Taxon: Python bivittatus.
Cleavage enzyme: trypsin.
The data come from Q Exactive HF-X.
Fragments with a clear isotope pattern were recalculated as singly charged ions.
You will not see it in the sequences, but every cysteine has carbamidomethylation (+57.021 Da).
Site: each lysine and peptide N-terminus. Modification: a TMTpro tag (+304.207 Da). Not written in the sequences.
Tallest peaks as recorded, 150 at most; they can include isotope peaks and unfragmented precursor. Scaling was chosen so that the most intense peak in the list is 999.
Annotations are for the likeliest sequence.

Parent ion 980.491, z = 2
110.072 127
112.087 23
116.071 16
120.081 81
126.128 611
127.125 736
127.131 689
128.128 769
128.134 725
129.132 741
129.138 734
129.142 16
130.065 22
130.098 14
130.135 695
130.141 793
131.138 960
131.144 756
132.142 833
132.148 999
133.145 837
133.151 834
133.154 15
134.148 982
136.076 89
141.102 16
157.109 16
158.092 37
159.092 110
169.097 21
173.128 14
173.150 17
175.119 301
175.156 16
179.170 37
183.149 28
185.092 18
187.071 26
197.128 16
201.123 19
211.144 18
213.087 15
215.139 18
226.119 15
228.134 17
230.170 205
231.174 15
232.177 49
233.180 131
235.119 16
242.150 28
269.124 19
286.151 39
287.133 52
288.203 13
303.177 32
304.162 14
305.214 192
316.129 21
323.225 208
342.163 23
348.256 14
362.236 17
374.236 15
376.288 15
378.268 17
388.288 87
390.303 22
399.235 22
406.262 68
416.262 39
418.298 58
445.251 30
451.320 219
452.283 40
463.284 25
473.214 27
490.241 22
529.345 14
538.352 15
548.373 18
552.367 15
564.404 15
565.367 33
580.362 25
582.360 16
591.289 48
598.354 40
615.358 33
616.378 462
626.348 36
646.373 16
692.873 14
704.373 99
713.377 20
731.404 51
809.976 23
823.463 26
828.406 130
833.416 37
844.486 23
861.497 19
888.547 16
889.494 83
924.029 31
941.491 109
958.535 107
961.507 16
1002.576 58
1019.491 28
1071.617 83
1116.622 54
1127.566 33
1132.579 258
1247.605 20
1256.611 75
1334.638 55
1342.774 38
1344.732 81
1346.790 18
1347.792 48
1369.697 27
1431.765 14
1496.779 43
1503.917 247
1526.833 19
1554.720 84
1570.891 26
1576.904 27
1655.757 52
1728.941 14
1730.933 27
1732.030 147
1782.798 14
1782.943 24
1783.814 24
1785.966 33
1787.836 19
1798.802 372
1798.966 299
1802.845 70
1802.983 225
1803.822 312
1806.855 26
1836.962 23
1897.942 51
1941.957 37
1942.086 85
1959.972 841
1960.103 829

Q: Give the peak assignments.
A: y1 175.119, y2 304.162, y3 490.241, y4 591.289, y5 704.373, y6 833.416, y7 1019.491, y8 1132.579, y9 1247.605, y10 1334.638, y12 1554.720, b1 406.262, b2 463.284, b3 626.348, b4 713.377, b5 828.406, b6 941.491, b7 1127.566, b8 1256.611, b9 1369.697, y1-H2O 157.109, y1-NH3 158.092, y2-H2O 286.151, y2-NH3 287.133, y3-NH3 473.214, a1 378.268, a3 598.354, precursor 1959.972, R-NH3 immonium 112.087, Y immonium 136.076, W immonium 159.092, cleaved tag 305.214, reporter ion 126.128, reporter ion 127.125, reporter ion 127.131, reporter ion 128.128, reporter ion 128.134, reporter ion 129.132, reporter ion 129.138, reporter ion 129.142, reporter ion 130.135, reporter ion 130.141, reporter ion 131.138, reporter ion 131.144, reporter ion 132.142, reporter ion 132.148, reporter ion 133.145, reporter ion 133.151, reporter ion 133.154, reporter ion 134.148

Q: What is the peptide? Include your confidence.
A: TGYSDLWEITWER (confidence 0.99)

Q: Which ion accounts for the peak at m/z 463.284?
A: m/z 463.284 is due to b2, that is, the first 2 residues (TG), charge 1+.

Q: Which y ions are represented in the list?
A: y1, y2, y3, y4, y5, y6, y7, y8, y9, y10 and y12.

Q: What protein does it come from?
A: Golgi-specific brefeldin A-resistance guanine nucleotide exchange factor 1 (GBF1, A0A9F5IXV6), residues 1637 to 1649.